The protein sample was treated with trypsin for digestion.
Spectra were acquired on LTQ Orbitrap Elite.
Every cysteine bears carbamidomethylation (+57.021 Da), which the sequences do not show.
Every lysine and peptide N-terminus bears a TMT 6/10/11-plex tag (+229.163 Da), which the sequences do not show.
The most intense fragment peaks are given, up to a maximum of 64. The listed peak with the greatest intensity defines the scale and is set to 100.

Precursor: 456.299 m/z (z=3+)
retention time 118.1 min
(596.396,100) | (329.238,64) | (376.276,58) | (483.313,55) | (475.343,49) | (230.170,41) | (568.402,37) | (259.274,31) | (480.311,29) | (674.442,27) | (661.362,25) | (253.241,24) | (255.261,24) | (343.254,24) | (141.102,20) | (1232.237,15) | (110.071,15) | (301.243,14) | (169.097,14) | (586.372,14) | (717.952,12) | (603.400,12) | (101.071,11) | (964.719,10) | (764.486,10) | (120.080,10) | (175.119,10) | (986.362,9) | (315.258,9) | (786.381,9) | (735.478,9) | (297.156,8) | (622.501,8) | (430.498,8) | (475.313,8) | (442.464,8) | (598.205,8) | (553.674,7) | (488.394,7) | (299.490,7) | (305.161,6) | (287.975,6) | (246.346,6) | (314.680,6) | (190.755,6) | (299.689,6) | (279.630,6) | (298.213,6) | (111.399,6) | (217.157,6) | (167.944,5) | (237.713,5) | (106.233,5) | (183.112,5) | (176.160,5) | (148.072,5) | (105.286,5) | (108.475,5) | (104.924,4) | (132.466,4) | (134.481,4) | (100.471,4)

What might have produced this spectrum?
{"VPGLPAQVK": 0.99}

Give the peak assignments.
101.071 immonium Q
141.102 PA-CO internal
169.097 PA internal
230.170 intact tag
297.156 PAQ internal
301.243 a1
329.238 b1
376.276 y1
475.343 y2
483.313 b3
568.402 a4
586.372 y3-NH3
596.396 b4
603.400 y3
674.442 y4
764.486 b6

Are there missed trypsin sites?
Zero.

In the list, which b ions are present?
b1, b3, b4 and b6.

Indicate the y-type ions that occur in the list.
y1, y2, y3 and y4.